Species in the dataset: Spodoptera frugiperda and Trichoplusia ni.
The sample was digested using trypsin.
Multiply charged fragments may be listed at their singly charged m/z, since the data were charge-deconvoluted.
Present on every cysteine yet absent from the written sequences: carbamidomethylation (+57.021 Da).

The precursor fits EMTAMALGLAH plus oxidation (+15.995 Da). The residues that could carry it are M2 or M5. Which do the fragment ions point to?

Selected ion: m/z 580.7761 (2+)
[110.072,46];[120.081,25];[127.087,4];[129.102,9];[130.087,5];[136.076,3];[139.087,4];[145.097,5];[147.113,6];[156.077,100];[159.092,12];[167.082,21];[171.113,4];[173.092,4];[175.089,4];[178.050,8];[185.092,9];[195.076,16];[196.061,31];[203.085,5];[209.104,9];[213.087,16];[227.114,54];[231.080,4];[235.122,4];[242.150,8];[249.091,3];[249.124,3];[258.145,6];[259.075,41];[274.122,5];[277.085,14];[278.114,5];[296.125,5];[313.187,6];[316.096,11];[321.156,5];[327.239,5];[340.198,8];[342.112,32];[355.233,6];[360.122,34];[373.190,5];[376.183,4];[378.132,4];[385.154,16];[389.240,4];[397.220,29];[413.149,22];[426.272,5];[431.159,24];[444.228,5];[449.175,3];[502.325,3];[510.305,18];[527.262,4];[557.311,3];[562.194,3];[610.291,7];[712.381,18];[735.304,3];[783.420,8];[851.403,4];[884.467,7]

It sits on M2: EM(ox)TAMALGLAH. Supporting ion data: b2 at 277.085, y7 at 712.381 and y8 at 783.420. Fit: M2, not M5.

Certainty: high
Peaks accounted for: 156.077 (y1); 227.114 (y2); 340.198 (y3); 397.220 (y4); 510.305 (y5); 712.381 (y7); 783.420 (y8); 884.467 (y9); 277.085 (b2); 378.132 (b3); 449.175 (b4); 209.104 (y2-H2O); 213.087 (b2-CH4SO); 259.075 (b2-H2O); 360.122 (b3-H2O); 431.159 (b4-H2O); 562.194 (b5-H2O); 249.091 (a2); 145.097 (int. TA-CO); 171.113 (int. LG); 173.092 (int. TA); 175.089 (int. AM-CO); 203.085 (int. AM); 242.150 (int. ALG); 274.122 (int. AMA); 355.233 (int. ALGL); 373.190 (int. MALG); 110.072 (Imm-H)